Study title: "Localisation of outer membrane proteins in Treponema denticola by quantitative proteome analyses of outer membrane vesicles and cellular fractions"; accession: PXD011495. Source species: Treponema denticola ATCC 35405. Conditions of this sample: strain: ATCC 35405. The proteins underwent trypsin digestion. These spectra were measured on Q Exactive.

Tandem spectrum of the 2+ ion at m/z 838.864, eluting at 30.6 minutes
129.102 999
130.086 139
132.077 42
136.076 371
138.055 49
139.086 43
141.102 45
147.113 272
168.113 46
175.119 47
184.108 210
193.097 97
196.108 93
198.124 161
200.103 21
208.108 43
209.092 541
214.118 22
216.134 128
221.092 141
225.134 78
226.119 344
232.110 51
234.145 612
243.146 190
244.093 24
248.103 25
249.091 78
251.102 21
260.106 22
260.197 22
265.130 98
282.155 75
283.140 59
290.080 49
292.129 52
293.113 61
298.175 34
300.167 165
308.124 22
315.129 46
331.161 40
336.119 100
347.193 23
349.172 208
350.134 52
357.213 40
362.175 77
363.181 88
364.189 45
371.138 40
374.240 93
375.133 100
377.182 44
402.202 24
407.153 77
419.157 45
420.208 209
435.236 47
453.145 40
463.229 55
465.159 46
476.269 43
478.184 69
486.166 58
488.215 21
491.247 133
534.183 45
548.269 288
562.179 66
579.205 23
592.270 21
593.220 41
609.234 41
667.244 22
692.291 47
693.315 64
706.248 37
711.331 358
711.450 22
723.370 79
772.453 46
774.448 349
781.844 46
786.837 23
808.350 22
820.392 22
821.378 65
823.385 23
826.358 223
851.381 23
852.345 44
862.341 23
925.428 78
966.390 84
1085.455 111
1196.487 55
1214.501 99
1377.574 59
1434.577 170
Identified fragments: y1-H2O 129.10, y1-NH3 130.09, immonium Y 136.08, y1 147.11, int. GY-CO 193.10, int. GAA 200.10, y2-H2O 216.13, int. GY 221.09, b2-H2O 225.13, b2-NH3 226.12, int. C[+57.0215]V-CO 232.11, y2 234.15, b2 243.15, int. C[+57.0215]V 260.11, b3-H2O 282.16, b3-NH3 283.14, int. EC[+57.0215] 290.08, int. YGA 292.13, int. YE 293.11, b3 300.17, int. GAAD 315.13, y3-H2O 331.16, int. DYG 336.12, y3 349.17, int. GYE 350.13, int. C[+57.0215]VD 375.13, y4-H2O 402.20, int. DYGA 407.15, y4 420.21, a4 435.24, int. YEC[+57.0215] 453.15, b4 463.23, y5 491.25, y6 548.27, b5 592.27, y7-H2O 693.32, y7 711.33, y14++ 781.84, y8-H2O 808.35, y8 826.36, y9 925.43, b8 966.39, y10 1085.46, y11-H2O 1196.49, y11 1214.50, y12 1377.57, y13 1434.58
Peptide call: NKGYEC[+57.0215]VDYGAADSK
Confidence: 0.99
Other contenders: none close
Formula: C70H105N19O27S
Theoretical neutral mass: 1675.7148 Da
Bond coverage: 14 of 14
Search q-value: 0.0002
Taxon: Treponema denticola
Neutral mass: 1675.713 Da